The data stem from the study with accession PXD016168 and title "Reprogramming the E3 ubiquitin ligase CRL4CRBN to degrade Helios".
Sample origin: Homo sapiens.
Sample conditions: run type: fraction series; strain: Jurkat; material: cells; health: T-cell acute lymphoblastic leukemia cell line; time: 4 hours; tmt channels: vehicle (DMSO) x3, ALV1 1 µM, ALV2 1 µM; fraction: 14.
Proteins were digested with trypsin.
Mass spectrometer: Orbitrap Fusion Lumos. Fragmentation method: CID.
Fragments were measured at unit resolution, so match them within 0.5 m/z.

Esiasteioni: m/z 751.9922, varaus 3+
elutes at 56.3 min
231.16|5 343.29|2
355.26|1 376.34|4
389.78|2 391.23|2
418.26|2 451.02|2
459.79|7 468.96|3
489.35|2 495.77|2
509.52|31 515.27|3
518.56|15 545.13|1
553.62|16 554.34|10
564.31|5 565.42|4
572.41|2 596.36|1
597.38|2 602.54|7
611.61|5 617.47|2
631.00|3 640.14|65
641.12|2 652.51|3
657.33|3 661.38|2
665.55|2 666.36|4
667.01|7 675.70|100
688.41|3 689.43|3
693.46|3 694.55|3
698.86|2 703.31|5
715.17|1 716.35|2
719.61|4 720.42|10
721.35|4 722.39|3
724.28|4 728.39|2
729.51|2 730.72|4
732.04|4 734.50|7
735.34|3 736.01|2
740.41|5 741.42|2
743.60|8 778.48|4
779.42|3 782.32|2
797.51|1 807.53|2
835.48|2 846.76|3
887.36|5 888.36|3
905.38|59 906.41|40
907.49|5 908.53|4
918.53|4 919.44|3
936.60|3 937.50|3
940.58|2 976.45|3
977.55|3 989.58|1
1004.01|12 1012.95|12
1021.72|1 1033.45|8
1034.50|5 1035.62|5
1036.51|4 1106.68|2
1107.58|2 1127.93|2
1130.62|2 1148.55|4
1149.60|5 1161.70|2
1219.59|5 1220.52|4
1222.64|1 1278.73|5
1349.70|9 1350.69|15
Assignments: y2 at 231.16, y3 at 391.23, b7^2 at 518.56, b10^2 at 640.14, b11^2 at 675.70, y7-18 at 703.31, b4 at 778.48, b5 at 835.48, y9-18 at 887.36, y9-18 isotope at 888.36, y9 at 905.38, y9 isotope at 906.41, b6-18 at 918.53, b6 at 936.60, y10 at 976.45, y11 at 1033.45, y11 isotope at 1034.50, b7 at 1035.62, b7 isotope at 1036.51, b8 at 1106.68, b8 isotope at 1107.58, y12 at 1148.55, y13 at 1219.59, y13 isotope at 1220.52, b10 at 1278.73, b11 at 1349.70
Proposed sequence: (tmt)-YC(cam)PQGTVADGAPSGTGDC(cam)PD [high, 99%]
Mods: a TMT 6/10/11-plex tag on the N-terminus, carbamidomethylation on C2 and carbamidomethylation on C18
Precursor mass error: +1.4 ppm
Matched intensity: 54%
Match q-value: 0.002
From protein: Calponin-2 (CNN2, Q99439)
Protein positions: 273-292
Protein's organism: Homo sapiens
Precursor neutral mass: 2252.955 Da
Cleavage: one end was not made by the enzyme